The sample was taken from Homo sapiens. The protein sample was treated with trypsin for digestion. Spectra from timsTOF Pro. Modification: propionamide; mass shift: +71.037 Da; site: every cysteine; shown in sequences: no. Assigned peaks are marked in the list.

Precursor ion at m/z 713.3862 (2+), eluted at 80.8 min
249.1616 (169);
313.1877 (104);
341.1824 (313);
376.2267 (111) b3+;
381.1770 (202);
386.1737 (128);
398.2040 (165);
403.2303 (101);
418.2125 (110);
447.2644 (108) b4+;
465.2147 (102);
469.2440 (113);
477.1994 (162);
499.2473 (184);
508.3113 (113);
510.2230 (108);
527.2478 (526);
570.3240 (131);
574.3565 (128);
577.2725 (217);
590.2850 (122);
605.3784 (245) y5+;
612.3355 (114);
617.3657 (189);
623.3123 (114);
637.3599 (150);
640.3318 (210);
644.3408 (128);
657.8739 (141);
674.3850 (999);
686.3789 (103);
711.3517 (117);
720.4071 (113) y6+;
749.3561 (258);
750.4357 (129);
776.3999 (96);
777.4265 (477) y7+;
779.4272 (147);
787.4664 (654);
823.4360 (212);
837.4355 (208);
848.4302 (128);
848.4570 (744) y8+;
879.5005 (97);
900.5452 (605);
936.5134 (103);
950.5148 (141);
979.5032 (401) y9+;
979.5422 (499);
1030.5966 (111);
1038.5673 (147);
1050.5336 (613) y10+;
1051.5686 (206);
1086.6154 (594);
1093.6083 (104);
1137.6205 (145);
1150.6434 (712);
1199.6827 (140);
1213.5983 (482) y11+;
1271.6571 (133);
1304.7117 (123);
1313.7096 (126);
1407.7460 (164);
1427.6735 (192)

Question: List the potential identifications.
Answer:
* VIYAMAGDGLLFR	99%

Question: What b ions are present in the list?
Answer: b3 and b4.